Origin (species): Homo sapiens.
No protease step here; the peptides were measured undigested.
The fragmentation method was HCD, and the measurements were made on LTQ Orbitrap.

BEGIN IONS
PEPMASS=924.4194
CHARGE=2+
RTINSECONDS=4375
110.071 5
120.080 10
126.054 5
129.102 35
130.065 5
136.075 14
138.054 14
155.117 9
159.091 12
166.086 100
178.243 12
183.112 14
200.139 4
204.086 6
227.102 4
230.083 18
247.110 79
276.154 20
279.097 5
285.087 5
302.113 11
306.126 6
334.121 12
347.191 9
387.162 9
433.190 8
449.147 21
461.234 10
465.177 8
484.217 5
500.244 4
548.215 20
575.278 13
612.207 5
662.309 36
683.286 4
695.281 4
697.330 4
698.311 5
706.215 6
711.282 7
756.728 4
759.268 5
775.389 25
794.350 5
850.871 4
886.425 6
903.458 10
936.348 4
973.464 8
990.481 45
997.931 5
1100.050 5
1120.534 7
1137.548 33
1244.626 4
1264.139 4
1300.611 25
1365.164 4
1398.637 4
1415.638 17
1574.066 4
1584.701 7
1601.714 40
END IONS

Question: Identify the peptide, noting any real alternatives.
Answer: VM[+15.9949]WDYFSQLSNNAKE 0.99

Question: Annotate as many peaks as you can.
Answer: [(276.154, "y2"), (347.191, "y3"), (461.234, "y4"), (575.278, "y5"), (662.309, "y6"), (775.389, "y7"), (903.458, "y8"), (990.481, "y9"), (1137.548, "y10"), (1300.611, "y11"), (1415.638, "y12"), (1601.714, "y13"), (247.110, "b2"), (433.190, "b3"), (548.215, "b4"), (711.282, "b5"), (886.425, "y8-NH3"), (1584.701, "y13-NH3"), (183.112, "b2-CH4SO"), (484.217, "b4-CH4SO"), (794.350, "b6-CH4SO"), (683.286, "a5"), (200.139, "int AK"), (279.097, "int DY"), (302.113, "int WD"), (306.126, "int M[+15.9949]W-CO"), (334.121, "int M[+15.9949]W"), (387.162, "int SNNA"), (449.147, "int M[+15.9949]WD"), (465.177, "int WDY"), (612.207, "int M[+15.9949]WDY"), (120.080, "immonium F"), (136.075, "immonium Y"), (159.091, "immonium W")]

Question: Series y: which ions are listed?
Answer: y2, y3, y4, y5, y6, y7, y8, y9, y10, y11, y12 and y13.